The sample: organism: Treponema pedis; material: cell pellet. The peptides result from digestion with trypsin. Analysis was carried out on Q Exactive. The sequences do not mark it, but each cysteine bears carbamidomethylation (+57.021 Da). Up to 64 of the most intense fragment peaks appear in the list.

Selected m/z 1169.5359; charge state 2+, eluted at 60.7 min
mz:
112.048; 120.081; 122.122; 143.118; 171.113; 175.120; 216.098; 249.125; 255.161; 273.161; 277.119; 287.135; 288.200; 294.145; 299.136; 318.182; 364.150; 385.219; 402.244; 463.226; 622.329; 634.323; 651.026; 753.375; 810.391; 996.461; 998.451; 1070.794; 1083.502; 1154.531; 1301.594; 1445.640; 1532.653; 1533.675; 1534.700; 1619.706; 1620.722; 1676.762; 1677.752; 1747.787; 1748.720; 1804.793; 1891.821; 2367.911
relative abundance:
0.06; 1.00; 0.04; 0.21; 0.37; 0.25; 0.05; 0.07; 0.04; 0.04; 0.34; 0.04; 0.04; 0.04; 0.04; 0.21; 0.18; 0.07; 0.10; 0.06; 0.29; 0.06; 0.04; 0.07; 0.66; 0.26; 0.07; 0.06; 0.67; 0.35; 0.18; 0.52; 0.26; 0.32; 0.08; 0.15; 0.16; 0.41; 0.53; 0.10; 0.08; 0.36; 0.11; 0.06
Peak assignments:
- 175.120: y1 +R
- 288.200: y2 +I
- 402.244: y3 +N
- 622.329: y5 +GY
- 753.375: y6 +M
- 810.391: y7 +G
- 996.461: y8 +W
- 1083.502: y9 +S
- 1154.531: y10 +A
- 1301.594: y11 +F
- 1445.640: y13 +GS
- 1619.706: y15 +SS
- 1676.762: y16 +G
- 1747.787: y17 +A
- 1804.793: y18 +G
- 1891.821: y19 +S
- 171.113: b2 +AV
- 318.182: b3 +F
- 385.219: y3-17
- 143.118: a2
- 216.098: int(SGA)
- 249.125: int(FE-28)
- 277.119: int(FE)
- 364.150: int(FES)
- 120.081: immonium F
- 1620.722: y15 M+1
- 1677.752: y16 M+1
Peptide call: AVFESGAGSSGSFASWGMGYNIR
Estimated probability: 0.99
Mods: none; Chemical formula: C103H148N28O33S; Monoisotopic mass: 2337.0484 Da; Precursor error: +3.8 ppm; Bonds covered: 18 of 22; Protein: DUF4105 domain-containing protein (TPHV1_310011, A0A0B7GXR2); Neutral mass: 2337.057 Da; Residues whose order the peaks leave open: A1-V2, G11-S12, G19-Y20